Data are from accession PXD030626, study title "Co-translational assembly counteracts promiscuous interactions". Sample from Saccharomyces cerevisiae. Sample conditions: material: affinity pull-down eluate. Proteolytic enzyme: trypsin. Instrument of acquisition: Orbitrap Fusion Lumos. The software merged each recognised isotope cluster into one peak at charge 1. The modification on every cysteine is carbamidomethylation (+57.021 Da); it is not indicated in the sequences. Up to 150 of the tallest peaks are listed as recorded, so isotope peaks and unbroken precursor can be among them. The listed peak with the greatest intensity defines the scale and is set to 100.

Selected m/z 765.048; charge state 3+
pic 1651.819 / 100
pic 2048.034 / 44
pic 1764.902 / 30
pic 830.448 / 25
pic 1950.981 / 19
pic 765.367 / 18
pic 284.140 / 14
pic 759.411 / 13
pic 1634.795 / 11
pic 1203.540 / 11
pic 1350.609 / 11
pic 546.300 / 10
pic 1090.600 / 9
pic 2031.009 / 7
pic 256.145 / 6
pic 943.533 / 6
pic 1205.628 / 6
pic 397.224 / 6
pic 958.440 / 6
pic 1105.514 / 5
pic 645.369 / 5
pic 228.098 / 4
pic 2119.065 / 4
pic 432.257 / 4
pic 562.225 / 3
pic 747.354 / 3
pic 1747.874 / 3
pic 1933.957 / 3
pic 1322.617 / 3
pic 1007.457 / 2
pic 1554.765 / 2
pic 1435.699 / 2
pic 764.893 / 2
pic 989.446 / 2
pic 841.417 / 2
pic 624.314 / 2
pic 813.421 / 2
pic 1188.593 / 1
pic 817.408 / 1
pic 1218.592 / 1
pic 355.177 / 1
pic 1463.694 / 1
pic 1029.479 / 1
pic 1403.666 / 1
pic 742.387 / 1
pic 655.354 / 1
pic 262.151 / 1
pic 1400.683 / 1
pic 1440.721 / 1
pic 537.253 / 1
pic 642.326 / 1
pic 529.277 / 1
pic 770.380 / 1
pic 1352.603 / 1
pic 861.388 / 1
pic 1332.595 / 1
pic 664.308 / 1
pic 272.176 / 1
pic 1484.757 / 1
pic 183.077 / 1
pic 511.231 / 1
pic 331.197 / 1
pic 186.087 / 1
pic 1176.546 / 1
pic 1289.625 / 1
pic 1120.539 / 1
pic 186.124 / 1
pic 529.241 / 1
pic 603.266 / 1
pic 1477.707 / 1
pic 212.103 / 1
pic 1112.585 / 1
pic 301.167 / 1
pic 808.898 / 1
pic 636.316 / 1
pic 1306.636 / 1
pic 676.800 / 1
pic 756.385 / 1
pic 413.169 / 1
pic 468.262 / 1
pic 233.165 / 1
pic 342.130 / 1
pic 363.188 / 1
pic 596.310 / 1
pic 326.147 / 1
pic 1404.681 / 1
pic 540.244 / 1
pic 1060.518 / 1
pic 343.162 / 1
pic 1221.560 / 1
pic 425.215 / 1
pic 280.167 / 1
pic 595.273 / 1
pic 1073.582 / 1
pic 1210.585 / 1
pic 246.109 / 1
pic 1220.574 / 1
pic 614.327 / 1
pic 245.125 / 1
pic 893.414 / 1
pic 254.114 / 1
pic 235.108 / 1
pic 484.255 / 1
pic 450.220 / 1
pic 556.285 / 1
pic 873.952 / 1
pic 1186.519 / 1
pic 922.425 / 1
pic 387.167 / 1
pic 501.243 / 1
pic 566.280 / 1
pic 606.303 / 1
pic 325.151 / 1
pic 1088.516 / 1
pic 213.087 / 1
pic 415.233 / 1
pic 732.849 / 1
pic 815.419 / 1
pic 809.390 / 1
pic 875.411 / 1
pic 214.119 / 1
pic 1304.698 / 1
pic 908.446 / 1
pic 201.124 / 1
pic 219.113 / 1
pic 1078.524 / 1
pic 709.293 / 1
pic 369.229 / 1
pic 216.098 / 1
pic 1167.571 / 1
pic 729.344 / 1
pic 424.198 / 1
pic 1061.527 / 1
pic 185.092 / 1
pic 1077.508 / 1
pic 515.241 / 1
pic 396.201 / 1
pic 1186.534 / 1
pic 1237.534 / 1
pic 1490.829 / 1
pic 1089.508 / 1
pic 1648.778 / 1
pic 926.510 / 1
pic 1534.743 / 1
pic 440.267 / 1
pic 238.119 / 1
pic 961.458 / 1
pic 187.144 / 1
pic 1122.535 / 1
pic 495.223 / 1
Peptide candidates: none found